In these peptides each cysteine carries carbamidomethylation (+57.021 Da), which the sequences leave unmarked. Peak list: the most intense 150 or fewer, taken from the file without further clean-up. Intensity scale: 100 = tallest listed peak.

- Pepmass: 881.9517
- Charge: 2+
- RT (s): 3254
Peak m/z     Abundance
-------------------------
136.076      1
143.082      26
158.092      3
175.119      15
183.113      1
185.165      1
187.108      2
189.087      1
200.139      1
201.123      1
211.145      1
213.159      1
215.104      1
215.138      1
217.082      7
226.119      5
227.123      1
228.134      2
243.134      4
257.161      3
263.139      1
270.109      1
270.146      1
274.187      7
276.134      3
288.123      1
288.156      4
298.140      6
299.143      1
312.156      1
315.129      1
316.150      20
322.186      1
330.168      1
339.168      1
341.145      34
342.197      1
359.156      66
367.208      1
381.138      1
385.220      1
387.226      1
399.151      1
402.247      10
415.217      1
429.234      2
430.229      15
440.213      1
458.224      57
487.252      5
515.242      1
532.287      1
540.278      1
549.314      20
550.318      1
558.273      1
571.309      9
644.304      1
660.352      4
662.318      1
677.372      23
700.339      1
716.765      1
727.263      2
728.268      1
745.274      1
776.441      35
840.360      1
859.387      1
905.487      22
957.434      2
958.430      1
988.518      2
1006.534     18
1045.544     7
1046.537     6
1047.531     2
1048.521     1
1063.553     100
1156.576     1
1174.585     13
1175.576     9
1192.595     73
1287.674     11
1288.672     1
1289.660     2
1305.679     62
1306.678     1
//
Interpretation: (carb)-VTDVIEGTEVQFQVR (90%)
Formula: C76H123N21O27 | Precursor error: -0.5 ppm | Explained intensity: 91% | Backbone bonds with an ion: 13 of 14 | From protein: Titin (Ttn, A2ASS6) | Position in protein: 16034-16048 | Precursor neutral mass: 1761.889 Da | Order not fixed by the main ion series: T2-D3
Matched peaks:
143.082	b1
158.092	y1-NH3
175.119	y1
185.165	int VI-CO
187.108	int DV-CO
189.087	int TD-CO
200.139	int VQ-CO
213.159	int VI
215.104	int DV
215.138	int IE-CO
217.082	int TD
226.119	b2-H2O
227.123	b2-H2O 13C
228.134	int VQ
243.134	int IE
257.161	y2-NH3
274.187	y2
276.134	int QF
298.140	int TDV-H2O
299.143	int TDV-H2O 13C
312.156	int TEV-H2O
316.150	int TDV
330.168	int TEV
341.145	b3-H2O
359.156	b3
385.220	y3-NH3
402.247	y3
429.234	int TDVI
430.229	a4
440.213	b4-H2O
458.224	b4
549.314	y4
550.318	y4 13C
571.309	b5
660.352	y5-NH3
677.372	y5
776.441	y6
905.487	y7
988.518	y8-H2O
1006.534	y8
1045.544	y9-H2O
1063.553	y9
1174.585	y10-H2O
1192.595	y10
1287.674	y11-H2O
1288.672	y11-H2O 13C
1305.679	y11
1306.678	y11 13C

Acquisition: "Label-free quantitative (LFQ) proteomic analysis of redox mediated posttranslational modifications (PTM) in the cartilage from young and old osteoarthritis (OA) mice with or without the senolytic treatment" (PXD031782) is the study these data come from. Biological source: Mus musculus. The sample: strain: C57BL/6; material: knee joint cartilage; health: osteoarthritis (anterior cruciate ligament transection). Peptides were generated by digestion with trypsin. Measured on Q Exactive HF.